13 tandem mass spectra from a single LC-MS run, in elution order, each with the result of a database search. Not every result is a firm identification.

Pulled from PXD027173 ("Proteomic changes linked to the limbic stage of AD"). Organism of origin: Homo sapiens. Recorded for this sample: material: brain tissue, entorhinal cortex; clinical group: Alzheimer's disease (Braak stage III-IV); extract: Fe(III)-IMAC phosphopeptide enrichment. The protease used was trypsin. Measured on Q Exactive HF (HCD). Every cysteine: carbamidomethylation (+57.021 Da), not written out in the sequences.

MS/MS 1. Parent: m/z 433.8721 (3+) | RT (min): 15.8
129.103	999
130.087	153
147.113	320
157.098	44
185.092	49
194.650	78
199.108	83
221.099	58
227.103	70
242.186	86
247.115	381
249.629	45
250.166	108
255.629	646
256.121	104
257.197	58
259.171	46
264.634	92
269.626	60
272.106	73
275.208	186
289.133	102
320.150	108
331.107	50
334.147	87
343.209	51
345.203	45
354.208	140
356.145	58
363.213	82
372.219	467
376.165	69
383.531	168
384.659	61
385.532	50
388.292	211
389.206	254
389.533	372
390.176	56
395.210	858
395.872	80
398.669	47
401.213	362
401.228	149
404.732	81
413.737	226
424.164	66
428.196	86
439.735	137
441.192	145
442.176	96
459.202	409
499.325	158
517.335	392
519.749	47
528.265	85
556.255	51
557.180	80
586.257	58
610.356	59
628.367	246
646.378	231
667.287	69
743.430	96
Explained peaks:
- y1 +K, 147.113
- y2 +K, 275.208
- y3 +I, 388.292
- y3++, 194.650
- y4 +E, 517.335
- y4++, 259.171
- y5 +E, 646.378
- y6 +P, 743.430
- y6++, 372.219
- y9++ +CST(ph), 586.257
- b2 +KC, 289.133
- b3 +S, 376.165
- b4 +T(ph), 557.180
- y1-H2O, 129.103
- y1-NH3, 130.087
- y2-H2O, 257.197
- y4-H2O, 499.325
- y4-H2O++, 250.166
- y5-H2O, 628.367
- y6-H2O++, 363.213
- y7-H3PO4++, 413.737
- b2-NH3, 272.106
- b4-H3PO4, 459.202
- b5-H3PO4, 556.255
- b9-H3PO4++, 528.265
- precursor-H3PO4+++, 401.213
- precursor-NH3+++, 428.196
- int(PE-CO), 199.108
- int(PE), 227.103
- int(IK), 242.186
- int(PEE), 356.145
Rank 1: KCST(ph)PEEIKK
Conf.: 0.98
Could also be: n/a
Formula: C51H91N14O21PS | Error: +0.2 ppm | Matched intensity: 55% | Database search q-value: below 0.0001 | Order not shown by the fragments: none

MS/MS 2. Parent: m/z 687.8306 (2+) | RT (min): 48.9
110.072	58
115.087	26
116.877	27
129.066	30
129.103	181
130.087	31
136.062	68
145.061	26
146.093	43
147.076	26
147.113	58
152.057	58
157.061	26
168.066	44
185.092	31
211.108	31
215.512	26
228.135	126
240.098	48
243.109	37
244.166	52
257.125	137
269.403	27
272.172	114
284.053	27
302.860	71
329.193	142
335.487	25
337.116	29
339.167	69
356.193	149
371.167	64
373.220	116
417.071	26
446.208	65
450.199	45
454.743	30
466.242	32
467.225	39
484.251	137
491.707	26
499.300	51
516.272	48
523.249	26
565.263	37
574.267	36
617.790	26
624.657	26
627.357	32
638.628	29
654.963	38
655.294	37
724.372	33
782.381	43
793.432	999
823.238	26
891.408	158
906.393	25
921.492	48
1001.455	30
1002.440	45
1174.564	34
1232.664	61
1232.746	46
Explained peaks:
- y2 +PR, 272.172
- y3 +G, 329.193
- y5 +GL, 499.300
- y6 +Q, 627.357
- y8 +PS(ph), 891.408
- y8++, 446.208
- y10++ +QQ, 574.267
- b2 +LN, 228.135
- b3 +Q, 356.193
- b4 +Q, 484.251
- y8-H3PO4, 793.432
- y9-H3PO4, 921.492
- y9-H2O, 1001.455
- y9-NH3, 1002.440
- y10-H2O++, 565.263
- b2-NH3, 211.108
- b3-NH3, 339.167
- b4-H2O, 466.242
- b4-NH3, 467.225
- int(NQ), 243.109
- int(QQ), 257.125
- int(NQQ), 371.167
Rank 1: LNQQPS(ph)QGLGPR
Conf.: 0.99
Could also be: n/a
Formula: C54H92N19O21P | Error: +1.0 ppm | Matched intensity: 59% | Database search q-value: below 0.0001 | Order not shown by the fragments: L1-N2, P5-S6, G8-L9, P11-R12

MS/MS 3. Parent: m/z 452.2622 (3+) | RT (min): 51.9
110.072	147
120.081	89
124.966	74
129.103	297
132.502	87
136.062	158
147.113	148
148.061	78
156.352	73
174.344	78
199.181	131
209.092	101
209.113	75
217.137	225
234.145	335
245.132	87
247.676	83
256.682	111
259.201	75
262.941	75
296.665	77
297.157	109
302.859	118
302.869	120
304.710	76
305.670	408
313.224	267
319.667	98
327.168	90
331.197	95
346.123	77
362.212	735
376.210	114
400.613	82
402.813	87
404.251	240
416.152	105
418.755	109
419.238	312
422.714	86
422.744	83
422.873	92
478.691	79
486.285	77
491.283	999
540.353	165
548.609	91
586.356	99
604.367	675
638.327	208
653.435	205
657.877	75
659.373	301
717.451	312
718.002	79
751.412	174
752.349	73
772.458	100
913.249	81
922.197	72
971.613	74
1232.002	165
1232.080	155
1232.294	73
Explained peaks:
- y1 +K, 147.113
- y2 +S, 234.145
- y4 +GI, 404.251
- y5 +S, 491.283
- y6 +I, 604.367
- y7 +I, 717.451
- b2++ +KK, 129.103
- b5 +S(ph)TI, 638.327
- b5++, 319.667
- b6 +I, 751.412
- b6++, 376.210
- y6-H2O, 586.356
- b5-H3PO4, 540.353
- b6-H3PO4, 653.435
Rank 1: KKS(ph)TIIISGISK
Conf.: 0.80
Could also be: KKST(ph)IIISGISK - 0.20
These differ only in where the modification sits.

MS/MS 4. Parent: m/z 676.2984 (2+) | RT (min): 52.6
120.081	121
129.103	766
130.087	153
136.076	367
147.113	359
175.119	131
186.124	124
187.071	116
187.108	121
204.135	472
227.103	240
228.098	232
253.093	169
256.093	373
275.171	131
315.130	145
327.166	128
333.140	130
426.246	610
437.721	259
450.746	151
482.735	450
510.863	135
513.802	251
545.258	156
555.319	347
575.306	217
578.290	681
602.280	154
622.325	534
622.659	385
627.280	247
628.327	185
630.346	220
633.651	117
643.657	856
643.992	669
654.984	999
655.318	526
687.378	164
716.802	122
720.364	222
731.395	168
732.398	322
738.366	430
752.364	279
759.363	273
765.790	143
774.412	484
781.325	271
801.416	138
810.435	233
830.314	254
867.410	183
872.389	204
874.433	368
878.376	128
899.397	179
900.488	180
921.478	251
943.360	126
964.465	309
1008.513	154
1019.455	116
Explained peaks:
- y1 +R, 175.119
- y8, 872.389
- y9 +F, 1019.455
- b4, 333.140
- y7-H3PO4, 687.378
- y8-H3PO4, 774.412
- y9-H3PO4, 921.478
- y10-H3PO4, 1008.513
- b3-H2O, 228.098
- b4-H2O, 315.130
- immonium F, 120.081
Rank 1: SSASFST(ph)TAVSAR
Conf.: 0.35
Could also be: SSASFSTTAVS(ph)AR - 0.25; SSASFSTT(ph)AVSAR - 0.25; anything else - 0.15
These differ only in where the modification sits.

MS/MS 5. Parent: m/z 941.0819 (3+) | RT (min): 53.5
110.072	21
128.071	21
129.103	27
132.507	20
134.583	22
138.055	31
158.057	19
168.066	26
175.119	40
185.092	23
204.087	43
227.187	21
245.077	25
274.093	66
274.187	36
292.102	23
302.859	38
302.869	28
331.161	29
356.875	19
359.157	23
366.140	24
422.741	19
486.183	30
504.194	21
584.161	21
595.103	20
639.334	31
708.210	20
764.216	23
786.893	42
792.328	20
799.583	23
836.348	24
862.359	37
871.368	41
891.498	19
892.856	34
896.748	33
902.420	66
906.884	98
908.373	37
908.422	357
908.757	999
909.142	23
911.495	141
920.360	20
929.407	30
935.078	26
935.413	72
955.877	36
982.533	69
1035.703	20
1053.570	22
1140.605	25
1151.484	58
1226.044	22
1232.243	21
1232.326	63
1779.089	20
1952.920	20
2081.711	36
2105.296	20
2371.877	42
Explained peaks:
- y1 +R, 175.119
- y2 +V, 274.187
- y8, 911.495
- y9 +A, 982.533
- y10 +A, 1053.570
- y11 +S, 1140.605
- y12++ +H, 639.334
- b8, 862.359
- b11 +TST, 1151.484
- b17++, 920.360
- b18++ +A, 955.877
- y15-H3PO4++, 786.893
- b15-H3PO4++, 792.328
- b17-H3PO4++, 871.368
- b18-H3PO4++, 906.884
- precursor-H3PO4+++, 908.422
- precursor-H2O+++, 935.078
- precursor-NH3+++, 935.413
- immonium H, 110.072
- precursor-H3PO4+++ 13C, 908.757
Rank 1: SRDESASETSTPS(ph)EHSAAPSPQVEVR
Conf.: 0.90
Could also be: n/a
Formula: C110H178N35O50P | Error: +1.4 ppm | Matched intensity: 64% | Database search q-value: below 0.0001 | Order not shown by the fragments: S1-E8, T9-T11, P12-E14, P19-E24

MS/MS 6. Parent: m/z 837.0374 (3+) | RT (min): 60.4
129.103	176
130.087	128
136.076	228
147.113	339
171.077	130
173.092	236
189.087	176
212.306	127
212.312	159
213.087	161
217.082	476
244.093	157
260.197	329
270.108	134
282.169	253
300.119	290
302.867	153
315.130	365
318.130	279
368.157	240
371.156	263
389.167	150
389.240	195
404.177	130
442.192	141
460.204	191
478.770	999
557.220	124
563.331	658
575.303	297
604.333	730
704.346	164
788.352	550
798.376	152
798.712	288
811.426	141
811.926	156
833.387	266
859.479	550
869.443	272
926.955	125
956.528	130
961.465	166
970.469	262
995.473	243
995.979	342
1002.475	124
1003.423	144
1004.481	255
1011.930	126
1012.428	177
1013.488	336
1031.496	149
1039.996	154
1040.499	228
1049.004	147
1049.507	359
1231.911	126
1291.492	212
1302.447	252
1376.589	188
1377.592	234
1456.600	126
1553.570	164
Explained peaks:
- y5, 563.331
- y5++, 282.169
- y9, 859.479
- y10 +P, 956.528
- y10++, 478.770
- y13++ +PPG, 604.333
- y16++ +ERE, 811.426
- b5, 404.177
- b12, 1302.447
- b15 +PPG, 1553.570
- y20-H3PO4++, 1004.481
- y21-H3PO4++, 1039.996
- b3-H2O, 244.093
- b4-H2O, 315.130
- y16++ 13C, 811.926
- y21-H3PO4++ 13C, 1040.499
Rank 1: SSSAASS(ph)DDEREPPGPPGAAPPPPR
Conf.: 0.40
Could also be: SSSAAS(ph)SDDEREPPGPPGAAPPPPR - 0.25; S(ph)SSAASSDDEREPPGPPGAAPPPPR - 0.10; SSS(ph)AASSDDEREPPGPPGAAPPPPR - 0.05; anything else - 0.20
These differ only in where the modification sits.

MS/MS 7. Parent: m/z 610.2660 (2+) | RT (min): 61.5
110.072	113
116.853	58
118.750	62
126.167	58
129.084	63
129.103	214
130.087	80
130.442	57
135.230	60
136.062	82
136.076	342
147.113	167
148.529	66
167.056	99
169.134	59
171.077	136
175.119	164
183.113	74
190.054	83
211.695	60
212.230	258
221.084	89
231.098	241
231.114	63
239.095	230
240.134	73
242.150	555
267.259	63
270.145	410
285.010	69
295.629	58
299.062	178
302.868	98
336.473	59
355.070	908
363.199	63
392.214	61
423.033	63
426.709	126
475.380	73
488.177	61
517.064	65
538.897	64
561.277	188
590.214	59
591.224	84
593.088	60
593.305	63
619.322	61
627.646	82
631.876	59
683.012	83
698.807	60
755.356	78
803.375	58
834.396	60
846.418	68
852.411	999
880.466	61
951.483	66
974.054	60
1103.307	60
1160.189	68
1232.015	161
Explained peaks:
- y1 +K, 147.113
- y4 +SSA, 392.214
- y5++ +F, 270.145
- y7 +TD, 755.356
- y8 +P, 852.411
- y8++, 426.709
- y9 +V, 951.483
- y1-H2O, 129.103
- y1-NH3, 130.087
- y8-H2O, 834.396
- b2-H3PO4, 171.077
- precursor-H3PO4++, 561.277
Rank 1: S(ph)TVPTDFSSAK
Conf.: 0.75
Could also be: ST(ph)VPTDFSSAK - 0.20
These differ only in where the modification sits.

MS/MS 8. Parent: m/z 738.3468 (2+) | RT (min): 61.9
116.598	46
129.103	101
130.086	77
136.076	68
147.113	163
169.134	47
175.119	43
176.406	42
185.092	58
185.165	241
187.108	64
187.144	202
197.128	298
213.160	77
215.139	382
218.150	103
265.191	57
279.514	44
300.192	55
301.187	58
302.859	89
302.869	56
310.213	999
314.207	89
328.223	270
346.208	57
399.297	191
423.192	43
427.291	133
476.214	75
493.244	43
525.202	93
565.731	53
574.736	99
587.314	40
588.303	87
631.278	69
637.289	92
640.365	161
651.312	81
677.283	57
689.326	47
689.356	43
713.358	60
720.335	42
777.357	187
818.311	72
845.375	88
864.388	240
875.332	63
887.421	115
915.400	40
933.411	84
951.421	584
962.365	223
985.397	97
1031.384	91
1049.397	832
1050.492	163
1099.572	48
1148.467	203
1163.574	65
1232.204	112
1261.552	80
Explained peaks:
- y1 +K, 147.113
- y2 +A, 218.150
- y4 +GA, 346.208
- y5 +M(ox), 493.244
- y7 +GT, 651.312
- y8 +S(ph), 818.311
- y9 +G, 875.332
- y10 +S, 962.365
- y11 +S, 1049.397
- y11++, 525.202
- y12 +V, 1148.467
- y12++, 574.736
- y13 +L, 1261.552
- y13++, 631.278
- b2 +IT, 215.139
- b3 +L, 328.223
- b4 +V, 427.291
- y1-H2O, 129.103
- y1-NH3, 130.086
- y5-NH3, 476.214
- y7-CH4SO, 587.314
- y8-H3PO4, 720.335
- y9-H3PO4, 777.357
- y11-H3PO4, 951.421
- y11-CH4SO, 985.397
- y11-H2O, 1031.384
- y12-H3PO4, 1050.492
- y12-H2O++, 565.731
- y13-H3PO4, 1163.574
- b2-H2O, 197.128
- b3-H2O, 310.213
- b7-H2O, 640.365
- b9-H2O, 864.388
- a2, 187.144
- a4, 399.297
- precursor-H3PO4++, 689.356
- int(LV-CO), 185.165
- int(VS), 187.108
- int(LV), 213.160
- int(LVS), 300.192
- int(TLV), 314.207
Rank 1: ITLVSSGS(ph)GTM(ox)GAAK
Conf.: 0.95
Could also be: n/a
Formula: C57H103N16O25PS | Error: +3.5 ppm | Matched intensity: 83% | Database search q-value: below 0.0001 | Order not shown by the fragments: I1-T2, G9-T10, G12-A13

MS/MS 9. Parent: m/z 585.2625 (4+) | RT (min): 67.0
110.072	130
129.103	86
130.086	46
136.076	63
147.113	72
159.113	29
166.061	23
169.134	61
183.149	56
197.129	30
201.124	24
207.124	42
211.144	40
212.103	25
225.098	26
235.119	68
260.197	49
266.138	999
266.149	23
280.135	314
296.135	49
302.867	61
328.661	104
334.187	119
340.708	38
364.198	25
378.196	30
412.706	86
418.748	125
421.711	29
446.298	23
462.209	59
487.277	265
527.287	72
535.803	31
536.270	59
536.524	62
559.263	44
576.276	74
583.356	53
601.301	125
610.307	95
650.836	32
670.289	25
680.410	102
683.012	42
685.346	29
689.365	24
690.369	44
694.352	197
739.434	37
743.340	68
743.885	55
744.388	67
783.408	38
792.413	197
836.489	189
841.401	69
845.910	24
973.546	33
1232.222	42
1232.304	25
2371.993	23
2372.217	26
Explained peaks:
- y1 +K, 147.113
- y2 +L, 260.197
- y4 +SV, 446.298
- y5 +H, 583.356
- y6 +P, 680.410
- y6++, 340.708
- y13++, 743.340
- y15++ +PV, 841.401
- b2 +HS, 225.098
- b3 +A, 296.135
- y1-H2O, 129.103
- y1-NH3, 130.086
- y11-H3PO4++, 601.301
- y12-H3PO4++, 650.836
- y13-H3PO4++, 694.352
- y14-H3PO4++, 743.885
- y15-H3PO4++, 792.413
- b5-H3PO4, 462.209
- b6-H3PO4, 559.263
- b6-H3PO4++, 280.135
- b7-H3PO4++, 328.661
- b8-H3PO4++, 378.196
- b9-H3PO4++, 421.711
- immonium H, 110.072
- y14-H3PO4++ 13C, 744.388
Rank 1: HSAPS(ph)PPVSVGS(ph)EEHPHSVLK
Conf.: 0.98
Could also be: n/a
Formula: C95H150N28O37P2 | Error: +0.7 ppm | Matched intensity: 40% | Order not shown by the fragments: H1-S2, P4-P6, P7-V8, S9-H15, S18-V19

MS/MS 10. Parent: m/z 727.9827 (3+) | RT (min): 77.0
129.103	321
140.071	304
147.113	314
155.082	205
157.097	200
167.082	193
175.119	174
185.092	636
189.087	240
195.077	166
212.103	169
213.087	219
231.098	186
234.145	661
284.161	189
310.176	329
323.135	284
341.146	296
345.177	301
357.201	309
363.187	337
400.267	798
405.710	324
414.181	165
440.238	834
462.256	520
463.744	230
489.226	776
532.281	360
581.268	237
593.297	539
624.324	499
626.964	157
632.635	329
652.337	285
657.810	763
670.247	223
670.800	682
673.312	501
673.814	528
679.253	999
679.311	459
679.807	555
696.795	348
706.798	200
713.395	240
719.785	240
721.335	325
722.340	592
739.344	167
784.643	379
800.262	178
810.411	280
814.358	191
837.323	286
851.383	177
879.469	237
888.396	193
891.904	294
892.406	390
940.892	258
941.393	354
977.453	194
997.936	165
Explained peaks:
- y1 +R, 175.119
- y3 +PK, 400.267
- y6 +PTD, 713.395
- y6++, 357.201
- y8 +PS(ph), 977.453
- y8++, 489.226
- y10++ +PS, 581.268
- y12++ +PS, 673.312
- b8, 837.323
- y8-H3PO4, 879.469
- y8-H3PO4++, 440.238
- y10-H3PO4++, 532.281
- y12-H3PO4++, 624.324
- y13-NH3++, 721.335
- b8-H3PO4, 739.344
- y12++ 13C, 673.814
Rank 1: MGPSSS(ph)PIPSPSPS(ph)PTDPKR
Conf.: 0.45
Could also be: MGPS(ph)SSPIPSPSPS(ph)PTDPKR - 0.25; MGPSS(ph)SPIPSPSPS(ph)PTDPKR - 0.20
These differ only in where the modification sits.

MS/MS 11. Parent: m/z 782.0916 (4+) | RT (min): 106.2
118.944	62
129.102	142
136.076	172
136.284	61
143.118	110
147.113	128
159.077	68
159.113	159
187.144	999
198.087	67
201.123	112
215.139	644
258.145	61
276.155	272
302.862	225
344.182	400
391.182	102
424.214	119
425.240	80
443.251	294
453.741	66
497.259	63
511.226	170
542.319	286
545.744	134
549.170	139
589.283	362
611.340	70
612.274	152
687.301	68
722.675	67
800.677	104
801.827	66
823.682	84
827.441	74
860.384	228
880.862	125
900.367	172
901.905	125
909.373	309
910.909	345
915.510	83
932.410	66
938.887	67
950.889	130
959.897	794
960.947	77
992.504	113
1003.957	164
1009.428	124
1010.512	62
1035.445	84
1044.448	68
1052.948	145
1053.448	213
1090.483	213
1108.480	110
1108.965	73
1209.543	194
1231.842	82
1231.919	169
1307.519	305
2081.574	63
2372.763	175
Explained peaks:
- y1 +K, 147.113
- y2 +E, 276.155
- y3 +D, 391.182
- y5 +PT, 589.283
- y10, 1307.519
- y13++ +GHT, 801.827
- y15++ +SA, 880.862
- y16++ +G, 909.373
- y17++ +T, 959.897
- y18++ +V, 1009.428
- y19++ +S, 1052.948
- b2 +TL, 215.139
- b3 +E, 344.182
- b4 +V, 443.251
- b5 +V, 542.319
- y1-H2O, 129.102
- y2-H2O, 258.145
- y10-H3PO4, 1209.543
- y16-H3PO4++, 860.384
- y16-H2O++, 900.367
- y17-H3PO4++, 910.909
- y17-H2O++, 950.889
- y19-H3PO4++, 1003.957
- b4-H2O, 425.240
- b6-H3PO4, 611.340
- b10-H3PO4, 1010.512
- b10-H2O, 1090.483
- a2, 187.144
- int(TG), 159.077
- int(VT), 201.123
- immonium Y, 136.076
- y19++ 13C, 1053.448
Rank 1: TLEVVS(ph)PSQSVTGSAGHTPYYQS(ph)PTDEK
Conf.: 0.85
Could also be: TLEVVSPS(ph)QSVTGSAGHTPYYQS(ph)PTDEK - 0.10
These differ only in where the modification sits.
Formula: C128H199N33O54P2 | Error: +1.8 ppm | Matched intensity: 70% | Order not shown by the fragments: T1-L2, S6-Q9, S14-A15, G16-T18, P19-S23, P24-T25

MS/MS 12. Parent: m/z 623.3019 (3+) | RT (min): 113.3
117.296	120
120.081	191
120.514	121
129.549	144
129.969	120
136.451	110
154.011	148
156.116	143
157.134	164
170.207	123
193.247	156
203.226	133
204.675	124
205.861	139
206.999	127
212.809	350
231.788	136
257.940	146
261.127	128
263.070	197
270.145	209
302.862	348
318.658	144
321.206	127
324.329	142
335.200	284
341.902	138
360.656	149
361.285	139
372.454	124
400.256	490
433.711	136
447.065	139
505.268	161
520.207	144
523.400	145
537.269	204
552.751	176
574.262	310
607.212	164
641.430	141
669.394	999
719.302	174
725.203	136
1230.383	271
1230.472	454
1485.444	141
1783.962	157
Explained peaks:
- y4, 400.256
- y7 +PAT, 669.394
- y7++, 335.200
- b2 +M(ox)D, 263.070
- b5 +SAV, 520.207
- b7 +QA, 719.302
- int(PAT), 270.145
Rank 1: M(ox)DSAVQASLS(ph)LPATPVGK
Conf.: 0.55
Could also be: M(ox)DSAVQAS(ph)LSLPATPVGK - 0.35
These differ only in where the modification sits.

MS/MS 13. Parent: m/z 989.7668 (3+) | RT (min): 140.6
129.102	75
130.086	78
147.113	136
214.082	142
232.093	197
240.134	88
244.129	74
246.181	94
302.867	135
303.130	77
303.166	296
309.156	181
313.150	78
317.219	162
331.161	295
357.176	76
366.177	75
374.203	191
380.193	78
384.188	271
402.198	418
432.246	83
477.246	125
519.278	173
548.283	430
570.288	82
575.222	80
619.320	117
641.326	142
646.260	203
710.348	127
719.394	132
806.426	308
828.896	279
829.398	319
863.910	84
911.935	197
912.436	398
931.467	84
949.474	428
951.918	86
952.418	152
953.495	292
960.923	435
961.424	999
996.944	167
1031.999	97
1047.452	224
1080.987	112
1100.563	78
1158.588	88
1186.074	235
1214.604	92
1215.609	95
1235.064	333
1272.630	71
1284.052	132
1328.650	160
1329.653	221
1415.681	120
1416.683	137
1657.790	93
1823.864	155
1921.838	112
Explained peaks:
- y1 +K, 147.113
- y8, 1047.452
- b13++, 828.896
- b15++ +PS(ph), 960.923
- y1-H2O, 129.102
- y1-NH3, 130.086
- b15-H3PO4++, 911.935
- b15-H2O++, 951.918
- b13++ 13C, 829.398
- b15-H3PO4++ 13C, 912.436
- b15-H2O++ 13C, 952.418
Rank 1: T(ph)HLVEHLHLHFPDPS(ph)LQCPNCQK
Conf.: 0.60
Could also be: anything else - 0.40